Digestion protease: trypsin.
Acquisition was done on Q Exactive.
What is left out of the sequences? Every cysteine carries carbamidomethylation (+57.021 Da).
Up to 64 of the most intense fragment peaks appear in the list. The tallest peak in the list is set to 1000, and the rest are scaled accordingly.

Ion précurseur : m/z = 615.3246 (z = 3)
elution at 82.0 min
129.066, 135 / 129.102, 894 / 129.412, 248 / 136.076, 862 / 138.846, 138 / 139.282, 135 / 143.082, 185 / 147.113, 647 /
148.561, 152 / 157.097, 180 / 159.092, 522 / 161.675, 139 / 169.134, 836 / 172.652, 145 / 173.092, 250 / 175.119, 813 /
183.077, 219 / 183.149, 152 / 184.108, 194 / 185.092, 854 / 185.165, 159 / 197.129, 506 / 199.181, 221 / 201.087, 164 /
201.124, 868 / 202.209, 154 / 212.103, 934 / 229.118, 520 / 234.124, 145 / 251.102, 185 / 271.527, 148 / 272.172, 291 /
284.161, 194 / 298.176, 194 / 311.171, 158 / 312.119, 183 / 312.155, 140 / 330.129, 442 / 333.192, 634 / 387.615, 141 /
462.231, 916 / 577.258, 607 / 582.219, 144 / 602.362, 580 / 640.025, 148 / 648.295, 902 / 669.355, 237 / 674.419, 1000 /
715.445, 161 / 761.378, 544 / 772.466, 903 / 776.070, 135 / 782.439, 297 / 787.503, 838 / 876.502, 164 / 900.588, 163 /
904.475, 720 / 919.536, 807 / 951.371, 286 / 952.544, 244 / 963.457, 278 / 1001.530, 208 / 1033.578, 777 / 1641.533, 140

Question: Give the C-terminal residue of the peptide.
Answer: The residue is arginine (R).

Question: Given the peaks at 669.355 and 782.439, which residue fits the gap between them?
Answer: A residue mass of 113.084, that of leucine or isoleucine (L/I), matches the observed gap of 113.084.

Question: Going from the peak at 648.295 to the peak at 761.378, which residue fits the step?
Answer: The two peaks differ by 113.083; this matches leucine or isoleucine (L/I), residue mass 113.084.

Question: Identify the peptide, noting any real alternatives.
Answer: KAPEGSVLVAMLADTGER (prob. 98%)

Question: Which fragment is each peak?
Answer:
175.119,y1 +R
462.231,y4 +TGE
577.258,y5 +D
648.295,y6 +A
761.378,y7 +L
963.457,y9 +AM
669.355,b7
782.439,b8 +L
952.544,b10 +VA

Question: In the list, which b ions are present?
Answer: b7, b8 and b10.

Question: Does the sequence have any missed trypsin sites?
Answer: 1, located after K1.